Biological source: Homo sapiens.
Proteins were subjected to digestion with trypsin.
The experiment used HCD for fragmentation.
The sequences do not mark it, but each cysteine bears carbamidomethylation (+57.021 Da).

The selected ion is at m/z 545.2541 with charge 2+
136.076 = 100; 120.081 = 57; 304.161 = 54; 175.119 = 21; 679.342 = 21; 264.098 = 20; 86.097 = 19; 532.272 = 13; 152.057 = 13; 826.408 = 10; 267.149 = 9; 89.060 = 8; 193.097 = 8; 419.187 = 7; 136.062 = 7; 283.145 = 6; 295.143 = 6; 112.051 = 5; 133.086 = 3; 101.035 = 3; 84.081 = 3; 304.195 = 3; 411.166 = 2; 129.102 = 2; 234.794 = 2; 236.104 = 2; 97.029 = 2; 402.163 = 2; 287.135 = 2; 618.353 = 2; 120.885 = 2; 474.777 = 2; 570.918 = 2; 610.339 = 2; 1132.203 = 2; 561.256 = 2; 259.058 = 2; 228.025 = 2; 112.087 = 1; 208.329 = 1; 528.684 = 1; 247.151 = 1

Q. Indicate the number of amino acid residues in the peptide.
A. Peptide length = 8 residues.

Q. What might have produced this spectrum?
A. (carb)-GYFFLDER, probability 0.99

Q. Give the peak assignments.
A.
imm. L/I 86.10
b_1+ 101.04
imm. R-NH3 112.09
imm. F 120.08
imm. Y 136.08
y_1+ 175.12
a_2+ 236.10
b_2+ 264.10
int. FF-CO 267.15
y_2-NH3+ 287.14
int. FF 295.14
y_2+ 304.16
y_3-NH3+ 402.16
b_3+ 411.17
y_3+ 419.19
y_4+ 532.27
y_5+ 679.34
y_6+ 826.41